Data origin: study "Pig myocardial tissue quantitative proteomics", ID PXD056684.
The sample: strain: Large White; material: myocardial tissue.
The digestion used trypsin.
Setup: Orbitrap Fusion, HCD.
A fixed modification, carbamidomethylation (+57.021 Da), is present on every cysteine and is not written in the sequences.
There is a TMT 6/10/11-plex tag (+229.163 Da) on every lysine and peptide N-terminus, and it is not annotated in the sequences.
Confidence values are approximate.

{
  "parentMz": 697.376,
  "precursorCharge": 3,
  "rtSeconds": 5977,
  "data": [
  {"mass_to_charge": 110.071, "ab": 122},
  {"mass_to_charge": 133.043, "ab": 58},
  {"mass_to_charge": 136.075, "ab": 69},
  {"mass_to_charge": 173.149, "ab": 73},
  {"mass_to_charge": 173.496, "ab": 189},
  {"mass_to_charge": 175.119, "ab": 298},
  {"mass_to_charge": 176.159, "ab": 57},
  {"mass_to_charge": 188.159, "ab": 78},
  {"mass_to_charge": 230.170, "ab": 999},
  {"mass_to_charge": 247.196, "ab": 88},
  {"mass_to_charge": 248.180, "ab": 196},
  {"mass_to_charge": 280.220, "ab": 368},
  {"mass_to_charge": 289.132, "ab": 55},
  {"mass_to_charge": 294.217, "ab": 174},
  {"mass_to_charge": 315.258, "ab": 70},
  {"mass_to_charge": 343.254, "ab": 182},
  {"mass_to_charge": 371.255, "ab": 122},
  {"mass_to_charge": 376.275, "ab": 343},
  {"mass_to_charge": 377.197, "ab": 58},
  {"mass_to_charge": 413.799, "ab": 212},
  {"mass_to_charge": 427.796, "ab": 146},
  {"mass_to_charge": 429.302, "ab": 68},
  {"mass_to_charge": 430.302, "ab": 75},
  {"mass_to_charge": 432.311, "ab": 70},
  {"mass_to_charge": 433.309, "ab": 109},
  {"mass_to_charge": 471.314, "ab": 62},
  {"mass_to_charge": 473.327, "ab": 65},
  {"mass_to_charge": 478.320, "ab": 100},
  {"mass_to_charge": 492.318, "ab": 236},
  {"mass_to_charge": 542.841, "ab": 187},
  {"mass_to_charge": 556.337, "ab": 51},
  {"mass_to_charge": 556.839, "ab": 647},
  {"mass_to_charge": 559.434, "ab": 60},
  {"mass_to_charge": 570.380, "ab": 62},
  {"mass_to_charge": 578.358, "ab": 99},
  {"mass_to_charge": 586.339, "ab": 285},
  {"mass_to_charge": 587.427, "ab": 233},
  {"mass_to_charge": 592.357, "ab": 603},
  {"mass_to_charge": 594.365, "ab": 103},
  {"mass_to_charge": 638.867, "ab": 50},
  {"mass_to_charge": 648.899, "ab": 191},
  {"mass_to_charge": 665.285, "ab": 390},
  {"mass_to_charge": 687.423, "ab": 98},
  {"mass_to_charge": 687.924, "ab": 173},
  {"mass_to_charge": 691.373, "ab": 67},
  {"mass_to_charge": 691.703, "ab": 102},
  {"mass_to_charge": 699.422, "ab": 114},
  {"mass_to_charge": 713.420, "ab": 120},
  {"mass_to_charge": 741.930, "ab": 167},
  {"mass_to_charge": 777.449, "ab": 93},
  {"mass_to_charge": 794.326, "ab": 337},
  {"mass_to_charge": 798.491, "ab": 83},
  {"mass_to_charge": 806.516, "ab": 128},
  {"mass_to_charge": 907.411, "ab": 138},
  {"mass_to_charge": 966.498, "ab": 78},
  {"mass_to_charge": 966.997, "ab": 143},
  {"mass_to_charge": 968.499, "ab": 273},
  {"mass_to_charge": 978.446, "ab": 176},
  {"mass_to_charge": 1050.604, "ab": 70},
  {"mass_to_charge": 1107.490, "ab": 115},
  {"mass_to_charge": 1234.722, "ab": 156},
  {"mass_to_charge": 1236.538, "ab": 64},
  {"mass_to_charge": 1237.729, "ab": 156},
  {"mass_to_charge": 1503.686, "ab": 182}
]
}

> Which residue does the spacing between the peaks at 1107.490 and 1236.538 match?
It works out to 129.048, which fits glutamate (E) (residue mass 129.043).

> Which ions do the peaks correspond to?
- immonium C(cam), 133.043
- y1, 175.119
- whole tag, 230.170
- y2-NH3, 289.132
- b1++, 294.217
- b3++, 371.255
- y3, 377.197
- b4++, 427.796
- b5++, 492.318
- b6++, 556.839
- a1, 559.434
- b1, 587.427
- b7++, 592.357
- b8++, 648.899
- y6, 665.285
- parent-H2O+++, 691.373
- parent-NH3+++, 691.703
- b9++, 713.420
- b10++, 741.930
- b11++, 777.449
- y7, 794.326
- y8, 907.411
- y9, 978.446
- y10, 1107.490
- y11, 1236.538
- y14, 1503.686

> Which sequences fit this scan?
#1 KPGLEEAIEGACAMR, probability 99%

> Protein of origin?
Isoleucine--tRNA ligase, mitochondrial (IARS2, A0A0B8RZH4), residues 800 to 814.

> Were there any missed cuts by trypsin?
There are none.